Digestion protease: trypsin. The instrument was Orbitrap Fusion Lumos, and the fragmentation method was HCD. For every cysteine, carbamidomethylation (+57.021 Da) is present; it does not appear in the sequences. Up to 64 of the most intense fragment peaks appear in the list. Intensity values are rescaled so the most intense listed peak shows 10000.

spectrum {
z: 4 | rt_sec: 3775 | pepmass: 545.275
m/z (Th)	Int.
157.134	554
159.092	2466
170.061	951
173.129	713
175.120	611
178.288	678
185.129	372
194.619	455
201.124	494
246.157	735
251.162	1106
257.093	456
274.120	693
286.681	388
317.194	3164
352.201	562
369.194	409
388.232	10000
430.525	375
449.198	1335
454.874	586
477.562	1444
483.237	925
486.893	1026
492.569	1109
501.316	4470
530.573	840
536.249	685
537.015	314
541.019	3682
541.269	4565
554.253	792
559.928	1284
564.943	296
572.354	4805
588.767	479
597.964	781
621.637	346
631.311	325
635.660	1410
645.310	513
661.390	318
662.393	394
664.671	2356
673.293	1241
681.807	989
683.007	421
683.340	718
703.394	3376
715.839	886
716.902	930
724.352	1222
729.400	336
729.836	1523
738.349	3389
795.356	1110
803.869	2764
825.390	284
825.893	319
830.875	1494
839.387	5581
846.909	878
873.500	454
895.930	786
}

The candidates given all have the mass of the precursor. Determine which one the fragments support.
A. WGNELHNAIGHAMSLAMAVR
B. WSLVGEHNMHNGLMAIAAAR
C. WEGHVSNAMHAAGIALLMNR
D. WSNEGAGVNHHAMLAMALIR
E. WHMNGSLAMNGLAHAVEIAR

Candidate B, WSLVGEHNMHNGLMAIAAAR. The number of matched b and y ions is 2 for A, 27 for B, 2 for C, 4 for D and 4 for E.

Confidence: secure
Fragment annotation:
175.120: y1
246.157: y2
317.194: y3
388.232: y4
194.619: y4++
501.316: y5
251.162: y5++
572.354: y6
286.681: y6++
703.394: y7
352.201: y7++
873.500: y9
846.909: y16++
564.943: y16+++
597.964: y17+++
635.660: y18+++
664.671: y19+++
274.120: b2
681.807: b12++
454.874: b12+++
738.349: b13++
492.569: b13+++
803.869: b14++
536.249: b14+++
839.387: b15++
559.928: b15+++
895.930: b16++
369.194: b3-H2O
673.293: b12-NH3++
729.836: b13-NH3++
795.356: b14-NH3++
830.875: b15-NH3++
541.019: precursor-NH3++++
157.134: int(AI-CO)
173.129: int(SL-CO)
185.129: int(AI)
201.124: int(SL)
159.092: W immonium
541.269: precursor-NH3++++ M+1